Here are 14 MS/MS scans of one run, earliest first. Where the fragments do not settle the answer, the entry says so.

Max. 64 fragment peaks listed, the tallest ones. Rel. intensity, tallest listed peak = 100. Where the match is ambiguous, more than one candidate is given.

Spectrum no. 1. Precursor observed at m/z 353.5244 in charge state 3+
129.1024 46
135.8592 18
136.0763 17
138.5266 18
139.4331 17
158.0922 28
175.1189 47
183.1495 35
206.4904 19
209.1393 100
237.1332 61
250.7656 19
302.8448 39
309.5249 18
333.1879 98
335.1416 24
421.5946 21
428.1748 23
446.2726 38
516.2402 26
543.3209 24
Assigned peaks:
y1-NH3+	158.0922
y1+	175.1189
y3+	333.1879
b4-NH3+	428.1748
y4+	446.2726
b5+	516.2402
y5+	543.3209
Assignment: KDSNAPIGTR
Confidence in the match: probable, 90%
Monoisotopic mass: 1057.5516 Da
Precursor mass error: -0.2 ppm
Matched intensity: 39%
Cleavage: one end was not made by the enzyme
Residues the ladder does not order: K1-A5, G8-T9

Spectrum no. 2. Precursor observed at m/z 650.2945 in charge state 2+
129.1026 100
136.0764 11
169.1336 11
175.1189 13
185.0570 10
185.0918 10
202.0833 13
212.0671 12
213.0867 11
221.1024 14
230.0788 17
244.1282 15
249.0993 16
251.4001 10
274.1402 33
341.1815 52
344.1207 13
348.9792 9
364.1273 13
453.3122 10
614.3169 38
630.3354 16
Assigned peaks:
a2+	202.0833
b2-H2O+	212.0671
b2+	230.0788
y3+	274.1402
int. PDK	341.1815
b3+	344.1207
y6+	614.3169
Assignment: NDNNDIPDKPSA
Confidence in the match: favoured, 80%

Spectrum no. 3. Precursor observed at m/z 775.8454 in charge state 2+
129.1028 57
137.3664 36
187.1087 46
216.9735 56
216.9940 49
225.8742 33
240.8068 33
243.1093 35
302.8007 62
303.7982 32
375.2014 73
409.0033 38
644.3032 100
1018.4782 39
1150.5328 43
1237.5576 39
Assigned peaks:
b3+	243.1093
y3+	375.2014
y6+	644.3032
y11+	1150.5328
y12+	1237.5576
Assignment: GGQASSGSFQPGDERA
Confidence in the match: probable, 90%
Monoisotopic mass: 1549.6757 Da
Precursor mass error: +0.3 ppm
Matched intensity: 38%
Cleavage: one end was not made by the enzyme
Residues the ladder does not order: G1-Q3, S6-Q10, P11-D13, E14-A16

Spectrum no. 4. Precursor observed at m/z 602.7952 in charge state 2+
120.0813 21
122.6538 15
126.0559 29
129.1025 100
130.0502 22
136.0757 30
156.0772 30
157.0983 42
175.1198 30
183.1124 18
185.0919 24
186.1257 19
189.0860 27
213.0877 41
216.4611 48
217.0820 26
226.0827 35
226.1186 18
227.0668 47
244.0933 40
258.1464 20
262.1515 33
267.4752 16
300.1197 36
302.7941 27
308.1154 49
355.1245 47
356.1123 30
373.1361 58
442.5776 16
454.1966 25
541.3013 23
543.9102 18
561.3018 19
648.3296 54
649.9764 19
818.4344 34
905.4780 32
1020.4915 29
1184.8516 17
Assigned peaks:
a2+	157.0983
y1+	175.1198
b2+	185.0919
int. SGL	258.1464
y2+	262.1515
b3+	300.1197
y5+	561.3018
y6+	648.3296
y8+	818.4344
y9+	905.4780
y10+	1020.4915
Assignment: SPDSGLSGIESR
Confidence in the match: secure, 99%
Monoisotopic mass: 1203.5731 Da
Precursor mass error: +2.2 ppm
Matched intensity: 28%
Cleavage: one end was not made by the enzyme
Residues the ladder does not order: S1-P2, G5-L6, G8-E10

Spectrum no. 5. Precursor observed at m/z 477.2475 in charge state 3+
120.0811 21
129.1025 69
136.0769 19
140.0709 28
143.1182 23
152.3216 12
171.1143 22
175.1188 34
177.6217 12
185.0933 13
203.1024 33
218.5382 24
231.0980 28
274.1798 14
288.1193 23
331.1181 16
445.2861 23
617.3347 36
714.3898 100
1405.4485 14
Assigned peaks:
int. GL-CO	143.1182
int. GL	171.1143
y1+	175.1188
a2+	203.1024
b2+	231.0980
b3+	288.1193
y4+	445.2861
y6+	617.3347
y7+	714.3898
Assignment: TEGLSDIPGDAKAR
Confidence in the match: probable, 90%
Monoisotopic mass: 1428.7209 Da
Precursor mass error: -0.1 ppm
Matched intensity: 57%
Cleavage: one end was not made by the enzyme
Residues the ladder does not order: T1-E2, L4-I7, G9-D10, A11-A13

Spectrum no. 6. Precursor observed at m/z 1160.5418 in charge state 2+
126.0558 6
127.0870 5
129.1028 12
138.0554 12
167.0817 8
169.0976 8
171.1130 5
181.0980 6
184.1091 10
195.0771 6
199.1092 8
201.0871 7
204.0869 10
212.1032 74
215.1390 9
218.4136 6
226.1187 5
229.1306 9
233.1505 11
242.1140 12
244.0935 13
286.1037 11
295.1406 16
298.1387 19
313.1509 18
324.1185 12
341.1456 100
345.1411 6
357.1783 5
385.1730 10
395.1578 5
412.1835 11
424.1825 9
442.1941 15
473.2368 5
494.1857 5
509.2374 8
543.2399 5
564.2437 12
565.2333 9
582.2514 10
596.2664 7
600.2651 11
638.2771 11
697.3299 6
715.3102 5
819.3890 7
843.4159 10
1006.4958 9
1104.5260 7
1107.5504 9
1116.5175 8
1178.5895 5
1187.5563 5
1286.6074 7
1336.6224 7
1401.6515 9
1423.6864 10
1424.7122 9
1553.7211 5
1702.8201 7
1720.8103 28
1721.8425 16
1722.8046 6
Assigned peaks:
y2-H2O+	215.1390
y2+	233.1505
b3-H2O+	242.1140
b4+	357.1783
b6-H2O+	582.2514
b6+	600.2651
y10+	1006.4958
y11+	1107.5504
y23-NH3++	1116.5175
y12+	1178.5895
y15+	1423.6864
y18-H2O+	1702.8201
y18+	1720.8103
Assignment: ASTPNEPAESGTATKGSEAVDSTL
Confidence in the match: probable, 90%
Monoisotopic mass: 2319.0714 Da
Precursor mass error: -1.0 ppm
Matched intensity: 18%
Cleavage: one end was not made by the enzyme
Residues the ladder does not order: A1-P4, N5-E6, P7-E9, S10-T12, K15-S22, T23-L24

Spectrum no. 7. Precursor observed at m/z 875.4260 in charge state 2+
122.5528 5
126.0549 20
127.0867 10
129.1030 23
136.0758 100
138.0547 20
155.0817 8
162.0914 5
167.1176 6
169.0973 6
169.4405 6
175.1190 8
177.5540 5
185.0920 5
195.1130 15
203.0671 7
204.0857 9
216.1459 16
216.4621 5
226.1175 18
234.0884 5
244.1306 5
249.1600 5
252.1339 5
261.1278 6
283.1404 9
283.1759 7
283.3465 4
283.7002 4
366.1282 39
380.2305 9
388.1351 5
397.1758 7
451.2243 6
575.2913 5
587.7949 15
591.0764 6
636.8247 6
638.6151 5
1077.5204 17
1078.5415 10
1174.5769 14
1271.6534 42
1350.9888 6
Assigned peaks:
immonium Y	136.0758
int. PP-CO	167.1176
y1+	175.1190
int. PP	195.1130
b2+	203.0671
b3+	366.1282
y10++	587.7949
y9+	1077.5204
y10+	1174.5769
y11+	1271.6534
Assignment: SDYIPPPYKNEEAAR
Confidence in the match: probable, 90%
Monoisotopic mass: 1748.8370 Da
Precursor mass error: +0.3 ppm
Matched intensity: 49%
Cleavage: one end was not made by the enzyme
Residues the ladder does not order: S1-D2, P7-A14

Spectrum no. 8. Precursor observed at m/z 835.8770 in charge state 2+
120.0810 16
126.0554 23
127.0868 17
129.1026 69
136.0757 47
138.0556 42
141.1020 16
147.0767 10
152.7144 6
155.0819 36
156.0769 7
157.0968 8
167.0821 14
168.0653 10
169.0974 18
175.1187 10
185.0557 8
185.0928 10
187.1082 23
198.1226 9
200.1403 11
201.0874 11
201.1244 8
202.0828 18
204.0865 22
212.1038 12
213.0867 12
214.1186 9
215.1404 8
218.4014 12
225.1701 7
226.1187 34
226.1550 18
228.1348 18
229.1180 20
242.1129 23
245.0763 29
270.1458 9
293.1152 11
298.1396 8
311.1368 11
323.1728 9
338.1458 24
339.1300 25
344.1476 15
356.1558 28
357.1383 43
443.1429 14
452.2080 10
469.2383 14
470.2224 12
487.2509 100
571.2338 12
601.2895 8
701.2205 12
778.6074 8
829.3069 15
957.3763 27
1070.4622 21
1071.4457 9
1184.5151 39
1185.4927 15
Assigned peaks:
b2+	226.1550
y2-H2O+	228.1348
y2-NH3+	229.1180
int. PGS	242.1129
b3-H2O+	323.1728
int. NPGS	356.1558
int. PDDD	443.1429
y5-H2O+	469.2383
y5-NH3+	470.2224
y5+	487.2509
b5+	571.2338
y6+	601.2895
int. PDDDEE	701.2205
b7+	829.3069
b9+	957.3763
b10+	1070.4622
b11+	1184.5151
Assignment: KPDDDEEGAINPGSNL
Confidence in the match: probable, 90%
Monoisotopic mass: 1669.7431 Da
Precursor mass error: -2.2 ppm
Matched intensity: 33%
Cleavage: one end was not made by the enzyme
Residues the ladder does not order: K1-P2, G8-A9, P12-L16

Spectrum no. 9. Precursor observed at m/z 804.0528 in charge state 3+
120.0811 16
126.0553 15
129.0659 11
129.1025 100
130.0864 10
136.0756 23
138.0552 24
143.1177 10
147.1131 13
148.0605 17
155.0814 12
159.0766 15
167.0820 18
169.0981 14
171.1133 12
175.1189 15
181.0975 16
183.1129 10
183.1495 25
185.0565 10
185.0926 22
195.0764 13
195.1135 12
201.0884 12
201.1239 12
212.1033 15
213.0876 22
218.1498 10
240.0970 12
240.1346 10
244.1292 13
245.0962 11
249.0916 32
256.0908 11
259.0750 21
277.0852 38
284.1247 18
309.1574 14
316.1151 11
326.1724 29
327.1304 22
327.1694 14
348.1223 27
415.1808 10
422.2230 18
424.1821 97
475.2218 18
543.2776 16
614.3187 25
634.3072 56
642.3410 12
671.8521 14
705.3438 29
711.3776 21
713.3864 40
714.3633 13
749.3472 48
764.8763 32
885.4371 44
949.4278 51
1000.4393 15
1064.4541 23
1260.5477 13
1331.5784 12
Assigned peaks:
y1-H2O+	129.1025
y1-NH3+	130.0864
y1+	147.1131
int. APD	284.1247
int. PPN	309.1574
int. DAE	316.1151
b3-NH3+	326.1724
int. PND	327.1304
int. DAEV	415.1808
y4+	422.2230
int. PPND	424.1821
y9++	475.2218
b5+	543.2776
y6+	634.3072
b6+	642.3410
y7+	705.3438
b7+	713.3864
y9-CH4SO+	885.4371
y9+	949.4278
y10+	1064.4541
Assignment: VKDAEVAPPNDPIDPM[Oxidation]APDSSTK
Confidence in the match: favoured, 75%
Also possible: VKDAEVAPPNDPLDPM[Oxidation]APDSSTK - outside chance, 15%
The I/L forms fit the peaks equally well.

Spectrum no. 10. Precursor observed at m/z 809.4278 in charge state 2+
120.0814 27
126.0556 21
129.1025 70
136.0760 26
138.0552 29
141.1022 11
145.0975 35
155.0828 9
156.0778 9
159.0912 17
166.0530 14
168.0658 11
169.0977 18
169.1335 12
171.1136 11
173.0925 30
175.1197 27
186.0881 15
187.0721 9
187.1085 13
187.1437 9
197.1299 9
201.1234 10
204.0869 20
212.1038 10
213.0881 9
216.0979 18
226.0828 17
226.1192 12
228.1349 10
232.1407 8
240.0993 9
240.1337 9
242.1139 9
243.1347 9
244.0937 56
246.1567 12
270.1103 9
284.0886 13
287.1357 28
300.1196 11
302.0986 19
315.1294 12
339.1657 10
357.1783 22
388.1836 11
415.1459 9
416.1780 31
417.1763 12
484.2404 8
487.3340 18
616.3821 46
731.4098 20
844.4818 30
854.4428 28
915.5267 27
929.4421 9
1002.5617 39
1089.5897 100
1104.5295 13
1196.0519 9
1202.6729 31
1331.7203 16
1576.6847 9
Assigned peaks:
a2+	145.0975
b2-H2O+	155.0828
b2+	173.0925
y1+	175.1197
int. AN	186.0881
int. LS	201.1234
int. NE-CO	216.0979
int. NE-H2O	226.0828
int. EL	243.1347
int. NE	244.0937
y2+	246.1567
b3-NH3+	270.1103
b3+	287.1357
int. ANE	315.1294
int. NEL-H2O	339.1657
int. NEL	357.1783
a4+	388.1836
b4+	416.1780
y4+	487.3340
y5+	616.3821
y6+	731.4098
y7+	844.4818
y8+	915.5267
y9+	1002.5617
y10+	1089.5897
y11+	1202.6729
y12+	1331.7203
Assignment: TANELSSALDEKIAR
Confidence in the match: secure, 99%
Monoisotopic mass: 1616.8370 Da
Precursor mass error: +2.5 ppm
Matched intensity: 55%
Cleavage: one end was not made by the enzyme
Residues the ladder does not order: T1-A2, K12-I13

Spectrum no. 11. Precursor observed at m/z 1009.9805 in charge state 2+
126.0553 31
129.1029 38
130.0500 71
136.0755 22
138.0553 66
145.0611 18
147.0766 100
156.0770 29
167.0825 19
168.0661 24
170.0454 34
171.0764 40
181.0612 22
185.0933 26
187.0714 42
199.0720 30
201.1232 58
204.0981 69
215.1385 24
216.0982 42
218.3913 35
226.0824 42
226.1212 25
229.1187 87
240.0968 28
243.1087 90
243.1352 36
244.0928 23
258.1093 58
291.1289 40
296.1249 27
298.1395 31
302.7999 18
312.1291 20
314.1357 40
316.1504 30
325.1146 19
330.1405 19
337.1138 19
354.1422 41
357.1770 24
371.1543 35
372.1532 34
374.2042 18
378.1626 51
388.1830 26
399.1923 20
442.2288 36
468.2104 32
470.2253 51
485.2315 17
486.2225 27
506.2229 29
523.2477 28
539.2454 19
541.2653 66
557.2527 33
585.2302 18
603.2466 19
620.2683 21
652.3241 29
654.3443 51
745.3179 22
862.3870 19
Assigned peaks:
y1-NH3+	130.0500
y1+	147.0766
y2-NH3+	187.0714
a2+	201.1232
y2+	204.0981
b2+	229.1187
y3+	291.1289
int. PSE-H2O	296.1249
b3-H2O+	298.1395
int. NQS-H2O	312.1291
int. PSE	314.1357
b3+	316.1504
int. NQS	330.1405
int. ENQ-H2O	354.1422
int. IEN	357.1770
int. PSEG	371.1543
int. ENQ	372.1532
y4+	378.1626
b4-H2O+	399.1923
int. PSEGV	470.2253
b5-H2O+	486.2225
y5+	506.2229
int. PSEGVA	541.2653
y6+	620.2683
y8+	862.3870
Assignment: VESTSPSEGVAIIENQSSGQ
Confidence in the match: probable, 90%
Monoisotopic mass: 2017.9440 Da
Precursor mass error: +1.2 ppm
Matched intensity: 47%
Cleavage: one end was not made by the enzyme
Residues the ladder does not order: V1-E2, T4-I12, I13-E14

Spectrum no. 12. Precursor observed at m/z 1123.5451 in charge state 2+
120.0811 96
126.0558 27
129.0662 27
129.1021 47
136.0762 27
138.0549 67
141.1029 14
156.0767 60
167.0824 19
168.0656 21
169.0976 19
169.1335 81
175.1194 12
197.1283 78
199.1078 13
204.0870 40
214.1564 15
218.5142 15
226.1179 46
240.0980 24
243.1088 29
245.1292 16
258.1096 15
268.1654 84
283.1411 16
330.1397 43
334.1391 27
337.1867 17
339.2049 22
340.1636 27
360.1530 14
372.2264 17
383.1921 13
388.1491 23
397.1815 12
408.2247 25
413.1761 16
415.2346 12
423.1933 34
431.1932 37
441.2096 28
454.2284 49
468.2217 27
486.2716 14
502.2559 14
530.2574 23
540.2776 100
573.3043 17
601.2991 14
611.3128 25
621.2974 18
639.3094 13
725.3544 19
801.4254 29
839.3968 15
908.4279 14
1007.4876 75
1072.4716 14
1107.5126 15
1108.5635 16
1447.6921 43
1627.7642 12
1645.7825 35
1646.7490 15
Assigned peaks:
immonium F	120.0811
y1+	156.0767
y2+	243.1088
int. PVA	268.1654
int. PAN	283.1411
y3+	330.1397
b3+	334.1391
int. PQN	340.1636
int. DFP	360.1530
int. PANN	397.1815
b4-H2O+	413.1761
int. FPVA	415.2346
b4+	431.1932
int. TPQN	441.2096
int. PANNA	468.2217
b5+	530.2574
y5+	540.2776
a6+	573.3043
b6+	601.2991
y6+	611.3128
int. PTPQNT	639.3094
y7+	725.3544
y8+	839.3968
y10+	1007.4876
y14+	1447.6921
y16-H2O+	1627.7642
y16+	1645.7825
Assignment: ADFPVAPTPQNTPANNAPISSH
Confidence in the match: secure, 99%
Monoisotopic mass: 2245.0764 Da
Precursor mass error: -0.3 ppm
Matched intensity: 49%
Cleavage: one end was not made by the enzyme
Residues the ladder does not order: A1-F3, P7-T8, P9-T12, P13-A14, P18-I19

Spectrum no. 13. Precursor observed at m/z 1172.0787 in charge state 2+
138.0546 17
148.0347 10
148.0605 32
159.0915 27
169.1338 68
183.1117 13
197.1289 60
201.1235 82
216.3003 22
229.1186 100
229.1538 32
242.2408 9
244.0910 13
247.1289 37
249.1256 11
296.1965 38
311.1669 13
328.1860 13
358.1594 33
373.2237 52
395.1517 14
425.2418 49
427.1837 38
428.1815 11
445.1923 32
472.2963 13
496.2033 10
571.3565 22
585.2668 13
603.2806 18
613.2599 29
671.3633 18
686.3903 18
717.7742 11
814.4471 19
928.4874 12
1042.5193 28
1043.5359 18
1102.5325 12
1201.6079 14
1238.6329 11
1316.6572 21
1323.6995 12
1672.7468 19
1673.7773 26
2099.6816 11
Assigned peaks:
y1+	148.0605
immonium W	159.0915
a2+	201.1235
b2+	229.1186
y2+	247.1289
int. PVV	296.1965
int. VVE	328.1860
b3+	358.1594
int. PFK	373.2237
int. PVVE	425.2418
b4-H2O+	427.1837
b4+	445.1923
int. PFKVV	571.3565
b5-H2O+	613.2599
y6+	671.3633
int. PFKVVD	686.3903
b10+	1201.6079
b11+	1316.6572
Assignment: DIESWPFKVVDQGGNPVVEVE
Confidence in the match: probable, 90%
Monoisotopic mass: 2342.1430 Da
Precursor mass error: -0.1 ppm
Matched intensity: 55%
Cleavage: one end was not made by the enzyme
Residues the ladder does not order: D1-I2, W5-V10, Q12-N15, P16-E19

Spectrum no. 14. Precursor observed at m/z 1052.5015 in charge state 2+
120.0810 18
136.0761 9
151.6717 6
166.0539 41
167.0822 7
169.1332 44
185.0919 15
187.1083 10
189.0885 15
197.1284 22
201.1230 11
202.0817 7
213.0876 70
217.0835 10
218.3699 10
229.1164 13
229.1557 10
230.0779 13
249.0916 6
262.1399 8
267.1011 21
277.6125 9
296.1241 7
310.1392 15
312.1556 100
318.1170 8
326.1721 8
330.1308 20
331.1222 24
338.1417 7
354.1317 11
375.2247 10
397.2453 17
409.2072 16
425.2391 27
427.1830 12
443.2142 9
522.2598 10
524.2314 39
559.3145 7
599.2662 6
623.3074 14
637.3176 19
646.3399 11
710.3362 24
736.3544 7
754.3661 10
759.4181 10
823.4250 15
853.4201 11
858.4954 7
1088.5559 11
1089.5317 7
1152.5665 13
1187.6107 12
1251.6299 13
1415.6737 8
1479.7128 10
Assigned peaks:
a2+	189.0885
b2+	217.0835
y2+	262.1399
b3-H2O+	296.1241
y3+	375.2247
y4+	522.2598
y5+	623.3074
y6-CH4SO+	646.3399
y6+	710.3362
y7+	823.4250
y8-CH4SO+	858.4954
y10-CH4SO+	1088.5559
y10+	1152.5665
y11-CH4SO+	1187.6107
y11+	1251.6299
y13+	1479.7128
Assignment: DTPDPVDIVDDVLSTM[Oxidation]IDK
Confidence in the match: secure, 99%
Monoisotopic mass: 2102.9929 Da
Precursor mass error: -2.1 ppm
Matched intensity: 21%
Cleavage: one end was not made by the enzyme
Residues the ladder does not order: D1-T2, P3-V6, D7-I8, D10-V12, D18-K19

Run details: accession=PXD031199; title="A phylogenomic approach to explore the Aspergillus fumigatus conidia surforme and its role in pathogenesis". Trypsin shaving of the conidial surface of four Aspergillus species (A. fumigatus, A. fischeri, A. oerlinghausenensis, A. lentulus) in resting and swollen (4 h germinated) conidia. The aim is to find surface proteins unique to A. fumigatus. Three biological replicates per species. Conditions of this sample: material: conidial surface peptides (trypsin shaving); medium: potato dextrose agar. The proteins underwent trypsin digestion. These spectra were measured on Q Exactive HF.